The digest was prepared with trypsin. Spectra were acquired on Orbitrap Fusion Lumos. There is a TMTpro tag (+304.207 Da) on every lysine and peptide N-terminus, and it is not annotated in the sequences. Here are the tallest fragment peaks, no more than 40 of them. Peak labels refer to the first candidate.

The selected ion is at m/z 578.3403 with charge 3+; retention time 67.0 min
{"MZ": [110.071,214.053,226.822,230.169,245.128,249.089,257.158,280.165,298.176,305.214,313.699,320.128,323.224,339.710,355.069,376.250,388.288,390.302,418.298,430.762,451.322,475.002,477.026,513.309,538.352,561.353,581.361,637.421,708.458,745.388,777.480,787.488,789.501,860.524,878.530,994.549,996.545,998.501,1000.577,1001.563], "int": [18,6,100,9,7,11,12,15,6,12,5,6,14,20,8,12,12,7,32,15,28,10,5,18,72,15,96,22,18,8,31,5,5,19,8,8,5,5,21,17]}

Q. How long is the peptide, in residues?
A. 10 amino acid residues.

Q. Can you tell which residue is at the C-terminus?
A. K, lysine.

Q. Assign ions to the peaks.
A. internal TM(ox) 249.09, internal PVT-H2O 280.17, internal PVT 298.18, whole tag 305.21, internal TM(ox)A 320.13, a1 390.30, b1 418.30, y1 451.32, y2 538.35, b2 581.36, y3 637.42, y4 708.46, b4 777.48, b5-H2O 860.52, b5 878.53

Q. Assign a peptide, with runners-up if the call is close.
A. LYPVTM(ox)AVSK (fairly high, 90%)

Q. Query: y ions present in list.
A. y1, y2, y3 and y4.

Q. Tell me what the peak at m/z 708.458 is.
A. That's y4 at m/z 708.458, in other words the last 4 residues (AVSK), charge 1+.

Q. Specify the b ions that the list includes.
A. b1, b2, b4 and b5.